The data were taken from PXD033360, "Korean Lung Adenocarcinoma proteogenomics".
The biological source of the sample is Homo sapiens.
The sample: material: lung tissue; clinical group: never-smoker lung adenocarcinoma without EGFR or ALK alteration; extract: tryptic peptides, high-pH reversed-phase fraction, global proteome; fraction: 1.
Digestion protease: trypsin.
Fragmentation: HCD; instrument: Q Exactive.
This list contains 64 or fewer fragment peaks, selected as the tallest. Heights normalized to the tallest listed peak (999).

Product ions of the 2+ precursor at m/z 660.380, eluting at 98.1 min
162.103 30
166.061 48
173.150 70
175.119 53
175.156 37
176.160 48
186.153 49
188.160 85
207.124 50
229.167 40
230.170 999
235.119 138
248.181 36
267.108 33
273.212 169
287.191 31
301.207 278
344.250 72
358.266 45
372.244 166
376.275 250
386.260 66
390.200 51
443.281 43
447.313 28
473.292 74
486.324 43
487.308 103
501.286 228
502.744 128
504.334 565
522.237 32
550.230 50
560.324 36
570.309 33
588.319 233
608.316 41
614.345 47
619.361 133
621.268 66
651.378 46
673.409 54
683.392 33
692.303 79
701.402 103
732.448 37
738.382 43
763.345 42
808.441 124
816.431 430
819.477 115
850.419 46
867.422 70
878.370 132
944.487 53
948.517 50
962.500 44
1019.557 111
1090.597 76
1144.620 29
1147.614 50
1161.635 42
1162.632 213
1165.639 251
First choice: [+229.1629]-AAESIDQK[+229.1629] (confidence 99%)
PTMs: a TMT 6/10/11-plex tag on the N-terminus and a TMT 6/10/11-plex tag on K8; Backbone bonds with an ion: 7 of 7; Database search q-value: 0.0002; Protein match: Formin-binding protein 1 (FNBP1, Q96RU3); Residues: 255-262; Precursor neutral mass: 1318.745 Da
Assigned peaks:
162.103 30 none
166.061 48 none
173.150 70 none
175.119 53 none
175.156 37 none
176.160 48 none
186.153 49 none
188.160 85 none
207.124 50 none
229.167 40 none
230.170 999 cleaved tag
235.119 138 none
248.181 36 none
267.108 33 none
273.212 169 a1
287.191 31 none
301.207 278 b1
344.250 72 a2
358.266 45 y1-H2O
372.244 166 b2
376.275 250 y1
386.260 66 none
390.200 51 none
443.281 43 none
447.313 28 none
473.292 74 a3
486.324 43 y2-H2O
487.308 103 y2-NH3
501.286 228 b3
502.744 128 none
504.334 565 y2
522.237 32 none
550.230 50 none
560.324 36 a4
570.309 33 b4-H2O
588.319 233 b4
608.316 41 none
614.345 47 none
619.361 133 y3
621.268 66 none
651.378 46 prec-H2O 2+
673.409 54 a5
683.392 33 b5-H2O
692.303 79 none
701.402 103 b5
732.448 37 y4
738.382 43 none
763.345 42 none
808.441 124 none
816.431 430 b6
819.477 115 y5
850.419 46 none
867.422 70 none
878.370 132 none
944.487 53 b7
948.517 50 y6
962.500 44 none
1019.557 111 y7
1090.597 76 none
1144.620 29 none
1147.614 50 none
1161.635 42 none
1162.632 213 none
1165.639 251 none